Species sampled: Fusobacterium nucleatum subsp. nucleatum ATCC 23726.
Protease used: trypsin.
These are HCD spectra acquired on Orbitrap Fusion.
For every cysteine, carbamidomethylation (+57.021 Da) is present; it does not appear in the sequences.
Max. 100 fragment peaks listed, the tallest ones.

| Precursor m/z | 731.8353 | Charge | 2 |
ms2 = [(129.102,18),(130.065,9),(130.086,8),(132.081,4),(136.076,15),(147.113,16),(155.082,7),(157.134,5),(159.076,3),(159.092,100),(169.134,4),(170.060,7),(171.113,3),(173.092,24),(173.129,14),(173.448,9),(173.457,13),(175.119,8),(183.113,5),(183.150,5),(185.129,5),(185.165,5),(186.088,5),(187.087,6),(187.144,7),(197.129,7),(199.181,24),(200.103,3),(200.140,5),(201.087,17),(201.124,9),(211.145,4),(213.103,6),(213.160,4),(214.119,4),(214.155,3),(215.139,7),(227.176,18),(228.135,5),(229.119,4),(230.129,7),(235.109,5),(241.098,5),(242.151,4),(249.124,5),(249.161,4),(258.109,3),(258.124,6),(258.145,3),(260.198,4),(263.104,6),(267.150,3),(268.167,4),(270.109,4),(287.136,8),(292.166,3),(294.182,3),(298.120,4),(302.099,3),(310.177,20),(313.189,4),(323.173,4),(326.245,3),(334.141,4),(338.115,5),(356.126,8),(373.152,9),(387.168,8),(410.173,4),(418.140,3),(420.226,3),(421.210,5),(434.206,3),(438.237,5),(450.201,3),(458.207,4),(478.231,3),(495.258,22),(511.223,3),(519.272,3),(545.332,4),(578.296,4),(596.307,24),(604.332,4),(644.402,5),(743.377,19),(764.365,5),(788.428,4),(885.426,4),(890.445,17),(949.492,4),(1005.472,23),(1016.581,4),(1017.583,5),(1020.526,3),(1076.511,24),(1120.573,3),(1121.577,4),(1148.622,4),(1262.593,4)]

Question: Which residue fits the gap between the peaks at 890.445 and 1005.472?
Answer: For a gap of 115.027, the match is aspartate (D), with residue mass 115.027.

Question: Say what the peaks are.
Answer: 159.092 (imm(W)) | 173.092 (a2) | 596.307 (y5) | 1076.511 (y9) | 1005.472 (y8) | 495.258 (y4) | 310.177 (y2) | 743.377 (y6) | 129.102 (y1-H2O) | 890.445 (y7) | 201.087 (b2) | 147.113 (y1) | 136.076 (imm(Y)) | 373.152 (WAD internal) | 387.168 (b3) | 287.136 (TGQ internal) | 130.086 (y1-NH3) | 230.129 (WA-CO internal) | 263.104 (DF internal) | 258.124 (WA internal) | 421.210 (y3-NH3) | 249.124 (FT internal) | 186.088 (GQ internal) | 438.237 (y3) | 235.109 (DF-CO internal) | 334.141 (ADF internal) | 1262.593 (y10) | 578.296 (y5-H2O) | 410.173 (DFF internal) | 458.207 (b4) | 511.223 (DFFT internal) | 420.226 (y3-H2O) | 292.166 (y2-H2O) | 159.076 (TG internal) | 434.206 (FTGQ internal) | 478.231 (y4-NH3) | 450.201 (TGQY internal)

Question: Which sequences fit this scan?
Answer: AEWADFFTGQYK, probability 0.99

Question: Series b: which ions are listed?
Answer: b2, b3 and b4.

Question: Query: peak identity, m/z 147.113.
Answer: Ion: y1. m/z: 147.113. Corresponds to the last residue (K), charge 1+.